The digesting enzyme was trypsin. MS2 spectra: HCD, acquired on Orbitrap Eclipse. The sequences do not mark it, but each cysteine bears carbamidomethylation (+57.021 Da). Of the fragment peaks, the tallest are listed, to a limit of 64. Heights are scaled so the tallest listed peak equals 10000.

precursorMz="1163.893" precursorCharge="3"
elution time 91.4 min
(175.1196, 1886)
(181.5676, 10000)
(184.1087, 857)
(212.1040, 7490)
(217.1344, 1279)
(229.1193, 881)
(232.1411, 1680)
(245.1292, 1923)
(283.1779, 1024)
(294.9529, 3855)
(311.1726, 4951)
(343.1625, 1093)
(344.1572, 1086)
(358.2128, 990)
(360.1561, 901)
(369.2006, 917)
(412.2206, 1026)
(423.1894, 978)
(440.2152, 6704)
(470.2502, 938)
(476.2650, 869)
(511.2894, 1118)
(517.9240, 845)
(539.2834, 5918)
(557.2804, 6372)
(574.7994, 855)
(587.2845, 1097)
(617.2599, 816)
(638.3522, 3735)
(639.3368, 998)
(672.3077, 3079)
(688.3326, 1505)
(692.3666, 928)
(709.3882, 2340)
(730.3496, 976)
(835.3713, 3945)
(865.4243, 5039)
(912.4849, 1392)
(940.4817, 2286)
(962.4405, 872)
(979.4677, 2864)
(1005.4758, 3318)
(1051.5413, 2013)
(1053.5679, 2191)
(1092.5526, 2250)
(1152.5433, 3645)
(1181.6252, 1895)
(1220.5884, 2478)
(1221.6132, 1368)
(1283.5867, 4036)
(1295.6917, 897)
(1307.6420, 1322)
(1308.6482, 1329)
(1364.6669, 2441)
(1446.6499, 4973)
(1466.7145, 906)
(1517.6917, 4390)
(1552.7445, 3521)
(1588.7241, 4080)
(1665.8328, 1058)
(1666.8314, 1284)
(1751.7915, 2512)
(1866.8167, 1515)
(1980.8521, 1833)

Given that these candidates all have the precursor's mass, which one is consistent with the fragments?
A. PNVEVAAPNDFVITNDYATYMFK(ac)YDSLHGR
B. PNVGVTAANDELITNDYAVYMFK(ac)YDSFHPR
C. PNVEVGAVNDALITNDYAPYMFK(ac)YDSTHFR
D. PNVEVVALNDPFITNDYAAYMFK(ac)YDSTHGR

D - PNVEVVALNDPFITNDYAAYMFK(ac)YDSTHGR.

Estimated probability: 0.99
Assignments:
mz,ion
175.1196,y1
184.1087,a2
212.1040,b2
217.1344,internal PF-28
229.1193,internal VE
232.1411,y2
245.1292,internal PF
283.1779,a3
311.1726,b3
343.1625,internal NVE
358.2128,internal PFI
360.1561,internal DPF
369.2006,y3
412.2206,a4
423.1894,b4-17
440.2152,b4
470.2502,y4
511.2894,a5
539.2834,b5
557.2804,y5
638.3522,b6
672.3077,y6
688.3326,internal PFITND
692.3666,b7-17
709.3882,b7
835.3713,y7
1005.4758,y8
1051.5413,b10
1152.5433,y9
1283.5867,y10
1446.6499,y11
1517.6917,y12
1588.7241,y13
1751.7915,y14
1866.8167,y15
1980.8521,y16